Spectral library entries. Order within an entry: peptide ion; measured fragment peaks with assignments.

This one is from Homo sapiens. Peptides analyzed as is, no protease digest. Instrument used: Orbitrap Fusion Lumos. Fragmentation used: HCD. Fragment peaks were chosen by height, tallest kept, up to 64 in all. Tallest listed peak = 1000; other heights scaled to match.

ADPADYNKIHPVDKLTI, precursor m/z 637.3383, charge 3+
(575.318 1000) = y15^3
(785.477 337) = y7
(813.947 242) = y14^2
(861.510 196)
(862.473 182) = y15^2
(129.102 162)
(778.429 159) = y13^2
(470.238 153)
(939.468 152)
(1042.506 150)
(746.402 145)
(233.150 131) = y2
(393.242 130) = y7^2
(284.124 129) = b3
(187.071 115) = b2
(141.066 113)
(141.102 99)
(922.536 94) = y8
(553.335 93) = internal-PVDKL
(689.861 93)
(169.097 93)
(159.076 92) = a2
(737.398 90)
(531.953 88)
(796.926 87)
(1025.483 85)
(229.118 81)
(771.380 80)
(231.170 79)
(720.915 78) = y12^2
(569.314 78)
(856.463 76)
(735.462 76)
(440.250 75) = internal-PVDK
(896.441 75)
(522.291 74)
(849.527 73)
(531.619 72)
(537.623 70)
(842.419 67)
(132.102 66) = y1
(215.139 65) = y2-H2O
(512.751 65)
(654.382 60) = internal-PVDKLT
(802.414 58)
(201.124 58)
(200.139 56)
(1024.497 55)
(136.076 55) = imm(Y)
(456.241 54)
(913.464 53)
(120.081 53)
(525.949 51)
(613.996 50)
(748.405 50)
(712.883 49)
(797.441 48)
(521.756 48)
(784.400 47)
(187.108 45)
(110.071 44) = imm(H)
(185.165 44)
(805.934 43)
(560.317 43)
Probability: 0.99

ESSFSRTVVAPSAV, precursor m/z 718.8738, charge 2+
(1064.538 1000) = b10
(373.208 425) = y4
(993.500 416) = b9
(1036.545 261) = a10
(238.119 161) = internal-APS-H2O
(256.129 137) = internal-APS
(1046.528 133) = b10-H2O
(444.246 131) = y5
(894.432 119) = b8
(965.506 119) = a9
(185.092 106) = internal-PS
(975.490 98) = b9-H2O
(129.102 94)
(152.057 86)
(1248.620 84) = b12
(167.082 83) = internal-PS-H2O
(189.123 68) = y2
(120.081 59) = imm(F)
(171.077 55)
(186.087 50)
(1220.651 47)
(157.097 47) = internal-PS-CO
(136.062 46)
(876.426 45) = b8-H2O
(355.196 45) = y4-H2O
(327.166 42) = internal-APSA
(159.076 42) = internal-SA
(866.438 42) = a8
(1319.662 39) = b13
(986.579 36)
(226.118 36)
(1230.601 34) = b12-H2O
(212.103 34)
(309.156 32)
(155.081 32)
(276.156 31) = y3
(795.359 31) = b7
(118.086 30) = y1
(127.086 28)
(169.097 28) = internal-AP
(694.320 28) = b6
(141.102 27) = internal-AP-CO
(1018.527 26)
(143.081 26)
(935.494 25)
(654.291 24)
(864.454 23)
(447.719 23) = b8^2
(768.378 23)
(725.385 22)
(118.280 22)
(523.768 22) = b10-H2O^2
(327.130 22)
(858.506 22)
(136.075 21)
(312.049 21)
(1133.646 21)
(242.113 20)
(143.118 20)
(217.082 20) = b2
(1221.638 20)
(112.050 20)
(110.071 19)
(199.107 19)
Probability: 0.99

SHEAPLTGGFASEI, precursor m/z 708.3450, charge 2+
(850.406 1000) = b9
(120.081 763) = imm(F)
(1068.511 414) = b11
(997.474 403) = b10
(243.134 387) = y2-H2O
(425.178 372) = b4
(129.102 326)
(217.082 323) = internal-SE
(425.706 301) = b9^2
(635.315 274) = b6
(354.141 241) = b3
(1137.530 235) = b12-H2O
(499.241 180) = b10^2
(736.368 179) = b7
(189.087 160) = internal-SE-CO
(1155.535 159) = b12
(225.098 158) = b2
(534.759 158) = b11^2
(197.128 154) = internal-LT-H2O
(793.382 129) = b8
(199.071 129) = internal-SE-H2O
(348.177 127) = y3
(1284.580 121) = b13
(1186.604 118)
(1073.522 116)
(665.218 111)
(270.108 111)
(132.102 105) = y1
(969.479 97) = a10
(263.139 92)
(485.745 92)
(644.340 92)
(261.144 87) = y2
(110.071 87) = imm(H)
(956.447 86)
(718.353 86) = b7-H2O
(159.076 86) = internal-TG
(136.076 84)
(185.165 84)
(180.088 82)
(485.243 79)
(215.139 78) = internal-LT
(216.098 78) = internal-TGG
(569.269 73) = b12-H2O^2
(330.166 72) = y3-H2O
(927.466 69)
(303.178 66)
(178.219 66)
(152.057 66)
(201.123 66)
(262.119 65) = internal-GGF
(199.180 65)
(902.495 65)
(155.081 64)
(288.135 63)
(141.066 63) = internal-TG-H2O
(213.160 63)
(537.266 62)
(528.259 61)
(860.412 61)
(478.728 61)
(171.076 60)
(226.118 60)
(388.190 60) = b8-H2O^2
Probability: 0.99